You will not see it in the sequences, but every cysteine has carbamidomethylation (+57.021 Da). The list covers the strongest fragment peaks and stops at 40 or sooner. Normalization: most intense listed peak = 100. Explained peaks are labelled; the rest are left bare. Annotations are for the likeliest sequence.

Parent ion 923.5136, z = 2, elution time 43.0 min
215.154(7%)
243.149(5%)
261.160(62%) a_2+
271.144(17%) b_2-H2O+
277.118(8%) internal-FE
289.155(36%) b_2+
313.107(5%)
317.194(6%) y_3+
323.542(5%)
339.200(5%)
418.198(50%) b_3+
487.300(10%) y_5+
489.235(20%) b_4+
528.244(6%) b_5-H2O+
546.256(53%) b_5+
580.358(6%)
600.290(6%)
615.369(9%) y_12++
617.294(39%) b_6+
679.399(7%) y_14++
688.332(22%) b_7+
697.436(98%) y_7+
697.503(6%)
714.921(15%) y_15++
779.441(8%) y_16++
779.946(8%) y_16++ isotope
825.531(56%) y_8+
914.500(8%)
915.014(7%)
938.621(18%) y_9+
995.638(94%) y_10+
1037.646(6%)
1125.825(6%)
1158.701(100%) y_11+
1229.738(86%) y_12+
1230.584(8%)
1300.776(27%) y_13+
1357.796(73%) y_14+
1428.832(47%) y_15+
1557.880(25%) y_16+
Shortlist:
1. (ac)-VFEAGAAYGIKPIGLAAR [probable, 85%]
Molecular formula: C86H136N22O23
Monoisotopic mass: 1845.0149 Da
Bond coverage: 12 of 17
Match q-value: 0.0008
Source protein: Aminomethyltransferase (gcvT, A5FGS9)
Location: 210-227

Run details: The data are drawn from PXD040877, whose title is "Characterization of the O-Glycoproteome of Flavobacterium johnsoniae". The sample analysed here came from Flavobacterium johnsoniae UW101. Conditions of this sample: strain: UW101; extract: SDS-PAGE gel bands, trypsin digest. Digestion enzyme: trypsin. Acquisition instrument: Orbitrap Fusion Lumos.